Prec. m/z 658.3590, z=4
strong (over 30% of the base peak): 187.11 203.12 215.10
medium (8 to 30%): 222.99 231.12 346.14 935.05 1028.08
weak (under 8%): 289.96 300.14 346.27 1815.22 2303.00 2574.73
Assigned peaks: {"a2": 187.11, "int VM-CO": 203.12, "b2": 215.10, "int VM": 231.12, "b3": 346.14, "y18^2": 935.05, "y20^2": 1028.08}
Top candidate: DVMVMSVGALADKALLAEVLKEAEK
Assignment confidence: 60%
Other contenders: something else [40%]

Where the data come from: Biological source: Nitrososphaera viennensis EN76. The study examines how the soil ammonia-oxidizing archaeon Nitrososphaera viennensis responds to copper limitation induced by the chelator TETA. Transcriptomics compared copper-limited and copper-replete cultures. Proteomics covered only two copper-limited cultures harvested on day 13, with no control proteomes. Sample conditions: strain: EN76; material: cells; treatment: copper limitation (TETA chelator); time: 13 days; extract: TRIzol protein extract. The peptides result from digestion with trypsin. Tandem mass spectra were obtained on Q Exactive Plus. The peak lists were processed by MaxQuant, which moves fragments of known charge to their 1+ m/z.